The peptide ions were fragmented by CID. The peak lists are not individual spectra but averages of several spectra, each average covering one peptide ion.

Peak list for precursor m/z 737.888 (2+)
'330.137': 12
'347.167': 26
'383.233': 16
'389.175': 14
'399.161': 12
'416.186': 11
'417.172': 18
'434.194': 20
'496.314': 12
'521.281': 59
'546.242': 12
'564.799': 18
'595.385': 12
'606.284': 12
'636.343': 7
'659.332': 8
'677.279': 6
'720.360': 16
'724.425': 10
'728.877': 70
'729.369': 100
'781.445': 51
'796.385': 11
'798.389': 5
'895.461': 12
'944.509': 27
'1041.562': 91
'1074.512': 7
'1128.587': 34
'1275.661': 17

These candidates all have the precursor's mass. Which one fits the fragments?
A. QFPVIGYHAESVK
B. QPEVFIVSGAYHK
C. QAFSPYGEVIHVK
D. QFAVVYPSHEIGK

Answer: C
Matched b and y ion counts: 0 for A, 0 for B, 13 for C and 4 for D.

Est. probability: 99%
Fragment ions:
  383.233 y(3)
  496.314 y(4)
  595.385 y(5)
  724.425 y(6)
  781.445 y(7)
  944.509 y(8)
  1041.562 y(9)
  521.281 y(9)²⁺
  1128.587 y(10)
  564.799 y(10)²⁺
  1275.661 y(11)
  347.167 b(3)
  434.194 b(4)
  330.137 b(3)-NH3
  416.186 b(4)-H2O
  417.172 b(4)-NH3
  677.279 b(6)-NH3
  1074.512 b(10)-H2O
  606.284 b(11)-H2O²⁺
  728.877 precursor-H2O²⁺
  729.369 precursor-NH3²⁺
  546.242 int PYGEV
  659.332 int PYGEVI